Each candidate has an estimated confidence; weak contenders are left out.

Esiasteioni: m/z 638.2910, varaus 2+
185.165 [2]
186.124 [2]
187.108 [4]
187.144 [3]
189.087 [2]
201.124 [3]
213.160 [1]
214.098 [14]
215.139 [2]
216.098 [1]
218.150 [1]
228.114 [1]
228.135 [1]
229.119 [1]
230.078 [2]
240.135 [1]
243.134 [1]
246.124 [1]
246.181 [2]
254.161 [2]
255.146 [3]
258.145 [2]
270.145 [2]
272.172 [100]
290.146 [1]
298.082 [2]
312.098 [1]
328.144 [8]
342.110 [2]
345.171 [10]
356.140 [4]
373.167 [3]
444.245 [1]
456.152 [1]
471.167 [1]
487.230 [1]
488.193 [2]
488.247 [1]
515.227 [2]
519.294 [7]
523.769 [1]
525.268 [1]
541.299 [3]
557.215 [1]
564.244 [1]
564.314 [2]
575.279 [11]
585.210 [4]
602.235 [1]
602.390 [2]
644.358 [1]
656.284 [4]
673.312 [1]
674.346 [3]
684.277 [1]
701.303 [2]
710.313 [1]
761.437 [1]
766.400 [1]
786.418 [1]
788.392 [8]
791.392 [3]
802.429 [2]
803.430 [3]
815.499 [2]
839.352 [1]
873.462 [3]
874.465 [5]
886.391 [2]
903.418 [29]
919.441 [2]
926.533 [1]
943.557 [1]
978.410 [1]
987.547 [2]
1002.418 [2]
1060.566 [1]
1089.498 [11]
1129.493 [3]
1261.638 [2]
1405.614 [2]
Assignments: 272.172 = y2 +PR; 488.247 = y4 +TD; 575.279 = y5 +S; 674.346 = y6 +V; 788.392 = y7 +N; 903.418 = y8 +D; 1089.498 = y9 +W; 373.167 = b2 +WW; 488.193 = b3 +D; 602.235 = b4 +N; 701.303 = b5 +V; 254.161 = y2-H2O; 255.146 = y2-NH3; 886.391 = y8-NH3; 585.210 = b4-NH3; 684.277 = b5-NH3; 345.171 = a2; 673.312 = a5; 187.108 = int VS; 189.087 = int ST; 230.078 = int DN; 515.227 = int WDNV
Assignment: WWDNVSTDPR
Posterior probability: 99%
Modifications: none
Formula: C57H78N16O18
Theoretical neutral mass: 1274.5680 Da
Precursor mass error: -0.4 ppm
Explained intensity: 61%
Backbone bonds with an ion: 7 of 9
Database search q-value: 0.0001
Protein: Translation initiation factor eIF2B subunit epsilon (GCD6, P32501)
Residues: 676-685
Neutral mass: 1274.567 Da
Order taken from the database: T7-D8, P9-R10

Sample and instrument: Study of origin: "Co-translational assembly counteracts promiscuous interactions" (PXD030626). The sample derives from Saccharomyces cerevisiae. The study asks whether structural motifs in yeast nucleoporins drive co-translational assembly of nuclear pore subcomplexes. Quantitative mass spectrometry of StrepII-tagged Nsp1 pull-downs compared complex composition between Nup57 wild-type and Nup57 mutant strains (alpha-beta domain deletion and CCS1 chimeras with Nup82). Experimental condition: material: affinity pull-down eluate. Protease used: trypsin. Source instrument: Orbitrap Fusion Lumos. Fragment m/z values are singly charged equivalents where a charge could be assigned, and as recorded otherwise.